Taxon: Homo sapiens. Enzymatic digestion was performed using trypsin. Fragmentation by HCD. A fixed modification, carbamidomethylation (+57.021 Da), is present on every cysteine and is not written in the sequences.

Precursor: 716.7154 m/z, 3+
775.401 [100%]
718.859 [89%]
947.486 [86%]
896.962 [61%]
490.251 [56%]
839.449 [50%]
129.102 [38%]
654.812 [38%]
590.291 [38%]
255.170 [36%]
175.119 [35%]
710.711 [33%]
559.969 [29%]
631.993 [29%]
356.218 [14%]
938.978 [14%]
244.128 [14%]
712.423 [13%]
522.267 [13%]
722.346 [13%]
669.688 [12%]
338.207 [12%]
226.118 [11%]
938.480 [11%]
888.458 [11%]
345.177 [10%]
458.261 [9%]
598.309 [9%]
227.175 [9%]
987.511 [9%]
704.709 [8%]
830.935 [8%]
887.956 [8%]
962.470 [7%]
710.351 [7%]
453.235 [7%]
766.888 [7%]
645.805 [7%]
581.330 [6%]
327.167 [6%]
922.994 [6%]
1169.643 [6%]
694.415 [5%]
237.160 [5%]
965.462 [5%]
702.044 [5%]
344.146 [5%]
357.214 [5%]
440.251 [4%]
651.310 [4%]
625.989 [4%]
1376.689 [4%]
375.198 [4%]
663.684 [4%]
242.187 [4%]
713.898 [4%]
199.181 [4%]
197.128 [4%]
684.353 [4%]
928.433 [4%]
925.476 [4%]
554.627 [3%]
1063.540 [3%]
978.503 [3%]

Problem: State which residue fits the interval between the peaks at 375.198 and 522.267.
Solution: The spacing comes out at 147.069. That corresponds to phenylalanine (F), residue mass 147.068.

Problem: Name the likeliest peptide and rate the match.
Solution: (ac)-LLSDKLKEAETRAEFAER
Confidence in the match: 99%

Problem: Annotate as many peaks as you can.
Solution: 175.119 = y1, 242.187 = internal-KL, 244.128 = internal-DK, 338.207 = b3-H2O, 356.218 = b3, 357.214 = internal-DKL, 375.198 = y3, 453.235 = b4-H2O, 490.251 = y8²⁺, 522.267 = y4, 581.330 = b5-H2O, 590.291 = y10²⁺, 598.309 = y15³⁺, 645.805 = y11-H2O²⁺, 651.310 = y5, 654.812 = y11²⁺, 694.415 = b6-H2O, 710.351 = y12-NH3²⁺, 710.711 = precursor-H2O³⁺, 712.423 = b6, 713.898 = b12²⁺, 718.859 = y12²⁺, 722.346 = y6, 766.888 = y13-NH3²⁺, 775.401 = y13²⁺, 830.935 = y14-NH3²⁺, 839.449 = y14²⁺, 887.956 = y15-H2O²⁺, 888.458 = y15-H2O²⁺ 13C, 896.962 = y15²⁺, 922.994 = b16²⁺, 962.470 = y8-NH3, 978.503 = b17-H2O²⁺, 987.511 = b17²⁺, 1169.643 = b10